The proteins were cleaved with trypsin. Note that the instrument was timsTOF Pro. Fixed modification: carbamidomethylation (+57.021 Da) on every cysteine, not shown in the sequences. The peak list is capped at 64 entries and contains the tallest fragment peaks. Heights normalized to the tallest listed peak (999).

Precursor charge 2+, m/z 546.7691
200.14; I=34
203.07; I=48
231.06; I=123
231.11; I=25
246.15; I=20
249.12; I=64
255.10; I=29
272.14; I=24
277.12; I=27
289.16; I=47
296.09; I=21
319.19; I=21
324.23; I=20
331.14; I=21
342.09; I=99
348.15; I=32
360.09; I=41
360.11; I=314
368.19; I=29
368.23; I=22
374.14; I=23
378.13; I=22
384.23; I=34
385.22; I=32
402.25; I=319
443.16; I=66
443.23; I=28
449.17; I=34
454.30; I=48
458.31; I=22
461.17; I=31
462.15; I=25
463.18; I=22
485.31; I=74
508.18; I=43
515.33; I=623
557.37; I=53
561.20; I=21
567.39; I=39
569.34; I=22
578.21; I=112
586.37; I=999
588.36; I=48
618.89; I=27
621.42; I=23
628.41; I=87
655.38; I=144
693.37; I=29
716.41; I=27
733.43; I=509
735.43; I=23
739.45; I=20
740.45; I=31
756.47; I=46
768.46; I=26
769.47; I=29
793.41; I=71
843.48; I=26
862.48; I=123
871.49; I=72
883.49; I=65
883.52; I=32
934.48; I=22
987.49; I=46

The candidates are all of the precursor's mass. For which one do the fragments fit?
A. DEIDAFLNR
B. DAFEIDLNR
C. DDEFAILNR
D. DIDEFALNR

DDEFAILNR, candidate C. Matched b and y ion counts: 3 for A, 3 for B, 9 for C and 2 for D.

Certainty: confident
Peaks accounted for:
203.07 a(2)
231.06 b(2)
249.12 EF-28 internal
272.14 y(2)-17
277.12 EF internal
289.16 y(2)
342.09 b(3)-18
360.11 b(3)
384.23 y(3)-18
385.22 y(3)-17
402.25 y(3)
463.18 DEFA internal
515.33 y(4)
569.34 y(5)-17
578.21 b(5)
586.37 y(5)
716.41 y(6)-17
733.43 y(6)
862.48 y(7)